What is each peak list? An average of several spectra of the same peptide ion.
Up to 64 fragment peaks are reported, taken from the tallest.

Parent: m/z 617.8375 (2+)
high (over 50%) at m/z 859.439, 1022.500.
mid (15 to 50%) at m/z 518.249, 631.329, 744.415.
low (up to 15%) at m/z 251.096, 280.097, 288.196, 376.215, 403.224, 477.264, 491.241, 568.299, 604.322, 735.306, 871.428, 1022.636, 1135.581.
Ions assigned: y2+ at 288.196, b3+ at 376.215, y3+ at 403.224, b4+ at 491.241, y4+ at 518.249, y9++ at 568.299, b5+ at 604.322, y5+ at 631.329, y6+ at 744.415, y7+ at 859.439, y8+ at 1022.500, y9+ at 1135.581
Sequence: VIYDLIDDLR - 99%
Modified residues: none; Elemental formula: C56H91N13O18; Calculated monoisotopic mass: 1233.6605 Da; Share of listed intensity explained: 95%

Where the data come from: Sample source (organism): Zea mays. Acquired with CID fragmentation.